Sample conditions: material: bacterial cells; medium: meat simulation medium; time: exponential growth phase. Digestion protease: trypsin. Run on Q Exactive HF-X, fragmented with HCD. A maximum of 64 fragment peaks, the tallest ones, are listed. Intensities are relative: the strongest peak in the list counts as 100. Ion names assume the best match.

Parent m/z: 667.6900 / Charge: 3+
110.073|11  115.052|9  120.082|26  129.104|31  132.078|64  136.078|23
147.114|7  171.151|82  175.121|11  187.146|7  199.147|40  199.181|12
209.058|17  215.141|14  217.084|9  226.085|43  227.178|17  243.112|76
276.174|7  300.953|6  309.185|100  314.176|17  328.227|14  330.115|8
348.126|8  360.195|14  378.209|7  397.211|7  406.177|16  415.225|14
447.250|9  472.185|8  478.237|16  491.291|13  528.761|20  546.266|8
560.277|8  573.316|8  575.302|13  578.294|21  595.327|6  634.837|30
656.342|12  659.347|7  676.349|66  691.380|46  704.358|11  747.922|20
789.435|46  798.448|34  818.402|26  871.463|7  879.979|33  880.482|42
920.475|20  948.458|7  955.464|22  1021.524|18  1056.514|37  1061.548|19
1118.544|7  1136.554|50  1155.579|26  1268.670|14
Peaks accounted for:
| m/z | ion |
|---|---|
| 175.121 | y1 +R |
| 573.316 | y5 |
| 704.358 | y6 +M |
| 818.402 | y7 +N |
| 955.464 | y8 +H |
| 478.237 | y8^2 |
| 1056.514 | y9 +T |
| 528.761 | y9^2 |
| 1155.579 | y10 +V |
| 578.294 | y10^2 |
| 1268.670 | y11 +I |
| 634.837 | y11^2 |
| 691.380 | y12^2 +I |
| 747.922 | y13^2 +I |
| 798.448 | y14^2 +T |
| 879.979 | y15^2 +Y |
| 243.112 | b2 +NQ |
| 406.177 | b3 +Y |
| 789.435 | y14-H2O^2 |
| 871.463 | y15-NH3^2 |
| 226.085 | b2-NH3 |
| 187.146 | int. TI-CO |
| 199.181 | int. II-CO |
| 215.141 | int. TI |
| 227.178 | int. II |
| 328.227 | int. TII |
| 360.195 | int. YTI-H2O |
| 378.209 | int. YTI |
| 491.291 | int. YTII |
| 110.073 | Imm-H |
| 136.078 | Imm-Y |
| 880.482 | y15^2 13C |
Top candidate: NQYTIIIVTHNMQQAAR (99%)
PTMs: none
Elemental formula: C86H141N27O26S
Calculated monoisotopic mass: 2000.0262 Da
Mass error: +11.0 ppm
Bonds covered: 12 of 16
Residues whose order the peaks leave open: N1-Q2, Q13-A16
Looks chimeric with: VVDTM[Oxidation]ITQHFK, charge 2, m/z 667.85; its peaks: y1 147.114, b2 199.147, b3 314.176, b4 415.225, y7 920.475, y8 1021.524, y9 1136.554